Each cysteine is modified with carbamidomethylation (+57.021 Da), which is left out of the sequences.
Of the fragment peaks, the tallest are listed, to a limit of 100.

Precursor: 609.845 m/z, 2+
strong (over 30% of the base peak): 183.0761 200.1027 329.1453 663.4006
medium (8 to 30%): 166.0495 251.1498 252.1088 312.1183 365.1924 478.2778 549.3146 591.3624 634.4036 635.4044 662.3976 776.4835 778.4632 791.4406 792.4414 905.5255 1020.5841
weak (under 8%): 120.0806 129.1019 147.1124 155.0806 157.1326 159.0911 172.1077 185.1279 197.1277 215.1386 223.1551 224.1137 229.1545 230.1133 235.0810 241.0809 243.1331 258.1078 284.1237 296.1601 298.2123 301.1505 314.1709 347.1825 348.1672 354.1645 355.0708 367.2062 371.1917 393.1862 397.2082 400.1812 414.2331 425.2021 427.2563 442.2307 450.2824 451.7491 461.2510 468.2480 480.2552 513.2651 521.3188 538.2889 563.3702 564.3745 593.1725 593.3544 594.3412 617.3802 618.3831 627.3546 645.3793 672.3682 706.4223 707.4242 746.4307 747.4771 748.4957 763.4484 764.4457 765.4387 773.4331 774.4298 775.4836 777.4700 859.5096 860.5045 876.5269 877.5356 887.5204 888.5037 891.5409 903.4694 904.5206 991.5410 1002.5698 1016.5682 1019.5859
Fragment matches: y2 (229.1545); y4 (480.2552); y6 (706.4223); y9 (1019.5859); b2 (200.1027); b3 (329.1453); b4 (442.2307); b5 (513.2651); y9-17 (1002.5698); b2-17 (183.0761); b3-17 (312.1183); b4-17 (425.2021); a2 (172.1077); a3 (301.1505); a4 (414.2331); int(EIA-18) (296.1601); int(IAL) (298.2123); int(EIA) (314.1709); int(INH) (365.1924); int(QEI) (371.1917); int(EIAL) (427.2563); int(LINH) (478.2778)
Candidates, best first:
1) AQEIALINHLP: 0.98
Chemical formula: C55H91N15O16; Calculated monoisotopic mass: 1217.6768 Da; Explained intensity: 42%; Cleavages seen: 6 of 10; Protein: Propionyl CoA carboxylase beta subunit (lpg1827, Q5ZUH1); Protein positions: 128-138; Protein's organism: Legionella pneumophila; Observed mass: 1217.675 Da; Specificity: one end was not made by the enzyme; Order not fixed by the main ion series: A1-Q2, N8-H9, L10-P11

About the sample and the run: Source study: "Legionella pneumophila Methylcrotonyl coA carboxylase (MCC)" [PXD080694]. Organisms in this study: Legionella pneumophila subsp. pneumophila and Legionella pneumophila subsp. pneumophila str. Philadelphia 1. Conditions of this sample: strain: Philadelphia 1 (ATCC 33152); extract: StrepXT affinity purification, SDS-PAGE gel band. The sample was digested using trypsin. Acquired on Orbitrap Exploris 240.